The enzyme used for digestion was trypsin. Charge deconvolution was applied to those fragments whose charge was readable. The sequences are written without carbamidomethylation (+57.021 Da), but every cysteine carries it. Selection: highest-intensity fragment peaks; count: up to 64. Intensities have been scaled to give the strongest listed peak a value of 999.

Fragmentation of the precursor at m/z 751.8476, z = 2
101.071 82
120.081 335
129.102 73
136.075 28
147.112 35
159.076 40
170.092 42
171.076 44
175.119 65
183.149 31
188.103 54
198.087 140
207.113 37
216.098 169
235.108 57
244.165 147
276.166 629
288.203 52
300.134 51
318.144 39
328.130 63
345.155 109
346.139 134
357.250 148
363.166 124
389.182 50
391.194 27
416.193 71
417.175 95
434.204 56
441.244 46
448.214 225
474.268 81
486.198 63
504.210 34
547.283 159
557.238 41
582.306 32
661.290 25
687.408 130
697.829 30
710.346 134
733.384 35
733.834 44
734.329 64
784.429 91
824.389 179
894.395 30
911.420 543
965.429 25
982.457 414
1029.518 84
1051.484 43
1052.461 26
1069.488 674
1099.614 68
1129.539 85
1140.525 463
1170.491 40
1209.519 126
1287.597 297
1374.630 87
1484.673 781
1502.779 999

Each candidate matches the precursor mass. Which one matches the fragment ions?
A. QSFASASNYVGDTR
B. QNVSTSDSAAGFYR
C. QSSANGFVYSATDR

A (QSFASASNYVGDTR). b and y ions with a match: 16 for A, 2 for B and 6 for C.

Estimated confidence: 0.99
Peak identities: a(1) at 101.071, immonium F at 120.081, immonium Y at 136.075, int(AS) at 159.076, y(1) at 175.119, a(2) at 188.103, b(2)-H2O at 198.087, int(SF-CO) at 207.113, b(2) at 216.098, int(SF) at 235.108, y(2) at 276.166, b(3)-H2O at 345.155, b(3)-NH3 at 346.139, b(3) at 363.166, y(3) at 391.194, b(4)-H2O at 416.193, b(4)-NH3 at 417.175, b(4) at 434.204, y(4) at 448.214, b(5)-NH3 at 504.210, y(5) at 547.283, b(7)-H2O at 661.290, y(6) at 710.346, y(7) at 824.389, y(8)-NH3 at 894.395, y(8) at 911.420, y(9)-NH3 at 965.429, y(9) at 982.457, y(10)-H2O at 1051.484, y(10)-NH3 at 1052.461, y(10) at 1069.488, y(11) at 1140.525, b(12)-H2O at 1209.519, y(12) at 1287.597, y(13) at 1374.630